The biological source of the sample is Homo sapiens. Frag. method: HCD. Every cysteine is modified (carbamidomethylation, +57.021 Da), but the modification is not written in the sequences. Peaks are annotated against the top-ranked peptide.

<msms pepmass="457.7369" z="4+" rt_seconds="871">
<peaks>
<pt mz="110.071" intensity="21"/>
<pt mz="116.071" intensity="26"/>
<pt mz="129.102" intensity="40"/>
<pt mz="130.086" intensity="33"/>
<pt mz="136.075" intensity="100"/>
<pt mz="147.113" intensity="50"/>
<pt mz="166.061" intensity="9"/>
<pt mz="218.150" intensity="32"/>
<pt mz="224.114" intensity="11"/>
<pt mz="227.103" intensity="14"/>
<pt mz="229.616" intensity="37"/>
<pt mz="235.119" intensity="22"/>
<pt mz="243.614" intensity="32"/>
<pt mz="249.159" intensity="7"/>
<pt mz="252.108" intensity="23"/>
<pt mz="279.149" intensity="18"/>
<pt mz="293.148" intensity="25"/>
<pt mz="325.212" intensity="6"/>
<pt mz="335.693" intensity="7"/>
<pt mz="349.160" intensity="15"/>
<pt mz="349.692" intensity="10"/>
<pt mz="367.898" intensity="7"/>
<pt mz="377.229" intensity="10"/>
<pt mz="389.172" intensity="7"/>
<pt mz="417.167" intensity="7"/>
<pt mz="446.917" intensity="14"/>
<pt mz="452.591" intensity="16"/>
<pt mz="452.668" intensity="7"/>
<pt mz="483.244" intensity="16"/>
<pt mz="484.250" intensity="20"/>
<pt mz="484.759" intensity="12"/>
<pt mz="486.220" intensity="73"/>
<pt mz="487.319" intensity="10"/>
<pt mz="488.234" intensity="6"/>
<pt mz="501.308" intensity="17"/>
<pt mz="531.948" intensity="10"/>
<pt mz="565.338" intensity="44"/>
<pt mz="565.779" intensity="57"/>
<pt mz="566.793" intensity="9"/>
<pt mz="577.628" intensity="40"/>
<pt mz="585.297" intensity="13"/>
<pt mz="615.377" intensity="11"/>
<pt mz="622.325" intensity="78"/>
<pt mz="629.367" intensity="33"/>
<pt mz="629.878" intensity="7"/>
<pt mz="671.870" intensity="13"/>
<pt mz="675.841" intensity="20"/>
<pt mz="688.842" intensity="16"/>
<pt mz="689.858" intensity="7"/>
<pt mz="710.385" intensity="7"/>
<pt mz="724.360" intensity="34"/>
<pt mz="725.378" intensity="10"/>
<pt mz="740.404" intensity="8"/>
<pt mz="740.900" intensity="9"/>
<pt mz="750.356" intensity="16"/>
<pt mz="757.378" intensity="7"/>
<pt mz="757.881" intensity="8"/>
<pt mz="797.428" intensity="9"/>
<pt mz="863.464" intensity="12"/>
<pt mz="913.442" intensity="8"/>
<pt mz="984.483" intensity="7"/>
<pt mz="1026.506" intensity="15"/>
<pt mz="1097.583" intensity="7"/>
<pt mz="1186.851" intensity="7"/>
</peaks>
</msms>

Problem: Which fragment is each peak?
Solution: 110.071 is immonium H | 129.102 is y1-H2O | 130.086 is y1-NH3 | 136.075 is immonium Y | 147.113 is y1 | 218.150 is y2 | 224.114 is int(HN-CO) | 235.119 is b2 | 243.614 is b4(2+) | 252.108 is int(HN) | 293.148 is b5(2+) | 349.160 is b3 | 349.692 is b6(2+) | 483.244 is b13(3+) | 484.250 is y9(2+) | 486.220 is b4 | 488.234 is int(HNHV) | 531.948 is y14(3+) | 565.779 is y10(2+) | 577.628 is y15(3+) | 585.297 is b5 | 622.325 is y11(2+) | 688.842 is b12(2+) | 724.360 is b13(2+)

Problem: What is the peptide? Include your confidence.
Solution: PHNHVLYSNRSAAYAK
Reliability: confident, 99%

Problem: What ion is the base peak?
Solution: m/z 136.075 = immonium Y; the immonium ion of tyrosine.

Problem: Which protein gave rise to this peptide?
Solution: Stress-induced-phosphoprotein 1 (STIP1, P31948), residues 35 to 50.

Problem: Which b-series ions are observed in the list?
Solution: b2, b3, b4, b5, b6, b12 and b13.

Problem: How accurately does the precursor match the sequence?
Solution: Error in ppm: +0.5 (calculated m/z 457.7367).